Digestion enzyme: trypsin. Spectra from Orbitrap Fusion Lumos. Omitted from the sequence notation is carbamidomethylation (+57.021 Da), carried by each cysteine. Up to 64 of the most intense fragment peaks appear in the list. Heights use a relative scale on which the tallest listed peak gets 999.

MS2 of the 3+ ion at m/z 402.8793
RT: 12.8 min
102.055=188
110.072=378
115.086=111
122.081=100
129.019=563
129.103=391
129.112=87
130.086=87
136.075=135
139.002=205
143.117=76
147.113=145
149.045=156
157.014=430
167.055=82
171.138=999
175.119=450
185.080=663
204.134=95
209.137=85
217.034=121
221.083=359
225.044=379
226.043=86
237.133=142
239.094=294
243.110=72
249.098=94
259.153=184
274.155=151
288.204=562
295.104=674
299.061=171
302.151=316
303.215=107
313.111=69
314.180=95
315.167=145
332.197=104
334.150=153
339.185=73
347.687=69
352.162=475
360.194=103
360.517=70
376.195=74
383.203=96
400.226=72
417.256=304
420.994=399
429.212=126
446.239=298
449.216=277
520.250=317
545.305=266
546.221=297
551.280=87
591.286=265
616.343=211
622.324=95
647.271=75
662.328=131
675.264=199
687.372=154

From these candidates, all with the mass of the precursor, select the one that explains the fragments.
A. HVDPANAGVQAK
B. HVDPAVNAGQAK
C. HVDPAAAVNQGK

C (HVDPAAAVNQGK).

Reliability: 0.99
Assigned peaks: 147.113 is y1 | 204.134 is y2 | 332.197 is y3 | 446.239 is y4 | 545.305 is y5 | 616.343 is y6 | 687.372 is y7 | 237.133 is b2 | 352.162 is b3 | 449.216 is b4 | 520.250 is b5 | 591.286 is b6 | 662.328 is b7 | 129.103 is y1-18 | 130.086 is y1-17 | 314.180 is y3-18 | 315.167 is y3-17 | 429.212 is y4-17 | 334.150 is b3-18 | 209.137 is a2 | 110.072 is imm(H)